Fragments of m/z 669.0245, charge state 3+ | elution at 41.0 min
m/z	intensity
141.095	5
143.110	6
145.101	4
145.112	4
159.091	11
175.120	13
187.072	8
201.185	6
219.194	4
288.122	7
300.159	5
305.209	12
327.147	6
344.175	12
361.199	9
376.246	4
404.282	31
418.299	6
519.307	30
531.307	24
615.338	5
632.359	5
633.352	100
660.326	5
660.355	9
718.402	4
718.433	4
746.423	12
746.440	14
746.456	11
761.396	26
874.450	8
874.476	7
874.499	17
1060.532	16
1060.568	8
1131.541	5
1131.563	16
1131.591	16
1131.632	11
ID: (+304.21)-VDNIQAGELTEGIWR - 99%
Formula: C81[13C]7H141N24[15N]O28
Calculated monoisotopic mass: 2004.0583 Da
Precursor error: -3.3 ppm
Matched intensity: 70%
Taxon: Felis catus
Measured neutral mass: 2004.052 Da
Ion assignments: [(175.120, "y1"), (361.199, "y2"), (531.307, "y4"), (660.355, "y5"), (761.396, "y6"), (874.476, "y7"), (1060.532, "y9"), (404.282, "b1"), (519.307, "b2"), (633.352, "b3"), (746.440, "b4"), (874.499, "b5"), (1131.591, "b8"), (344.175, "y2-NH3"), (615.338, "b3-H2O"), (187.072, "GE internal"), (288.122, "TEG internal"), (159.091, "W immonium")]

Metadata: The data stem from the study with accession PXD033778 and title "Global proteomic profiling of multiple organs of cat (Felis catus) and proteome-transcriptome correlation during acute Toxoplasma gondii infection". Taxonomy: Felis catus. Sample conditions: time: 7 days post-infection. For digestion, trypsin was used. MS instrument: TripleTOF 5600.